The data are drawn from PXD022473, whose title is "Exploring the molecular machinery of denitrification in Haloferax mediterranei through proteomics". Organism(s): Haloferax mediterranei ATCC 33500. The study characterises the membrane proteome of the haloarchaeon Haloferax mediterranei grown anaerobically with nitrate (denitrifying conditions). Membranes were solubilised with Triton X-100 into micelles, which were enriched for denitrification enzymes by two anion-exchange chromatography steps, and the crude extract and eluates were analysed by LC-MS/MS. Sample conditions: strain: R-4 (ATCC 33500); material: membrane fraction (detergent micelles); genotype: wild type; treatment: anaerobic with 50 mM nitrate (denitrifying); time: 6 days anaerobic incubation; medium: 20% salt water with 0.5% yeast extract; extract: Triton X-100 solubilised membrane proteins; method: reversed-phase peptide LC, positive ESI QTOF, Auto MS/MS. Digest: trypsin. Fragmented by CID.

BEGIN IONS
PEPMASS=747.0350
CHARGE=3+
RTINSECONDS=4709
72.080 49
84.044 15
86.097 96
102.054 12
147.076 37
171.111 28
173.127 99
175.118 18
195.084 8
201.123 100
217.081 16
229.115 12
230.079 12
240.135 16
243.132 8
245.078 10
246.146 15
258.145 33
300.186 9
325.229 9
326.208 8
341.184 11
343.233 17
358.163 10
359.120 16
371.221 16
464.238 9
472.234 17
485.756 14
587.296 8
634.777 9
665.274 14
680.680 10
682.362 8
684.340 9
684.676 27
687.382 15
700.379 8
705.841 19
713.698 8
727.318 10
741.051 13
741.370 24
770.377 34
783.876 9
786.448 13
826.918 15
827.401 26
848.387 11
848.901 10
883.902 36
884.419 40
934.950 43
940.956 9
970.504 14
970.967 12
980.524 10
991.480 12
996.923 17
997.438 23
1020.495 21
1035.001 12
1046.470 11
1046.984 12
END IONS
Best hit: LGSLTDIEDSDLGHVDAVNIR
P(correct): 0.90
Close rivals: none found
Calculated mass: 2238.1128 Da
Share of listed intensity explained: 45%
Bonds covered: 11 of 20
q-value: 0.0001
Stretches of unproven order: L1-G2, D9-L12, G13-H14, D16-I20
Fragment assignments: 72.080 is immonium V, 84.044 is immonium E-H2O, 86.097 is immonium L/I, 102.054 is immonium E, 171.111 is b2, 175.118 is y1, 240.135 is b3-H2O, 258.145 is b3, 343.233 is a4, 371.221 is b4, 587.296 is b6, 682.362 is b7-H2O, 687.382 is y6, 700.379 is b7, 705.841 is y13^2, 741.051 is parent-H2O^3, 741.370 is parent-NH3^3, 770.377 is y14^2, 786.448 is y7, 826.918 is y15^2, 884.419 is y16^2, 934.950 is y17^2, 980.524 is y9, 991.480 is y18^2, 1035.001 is y19^2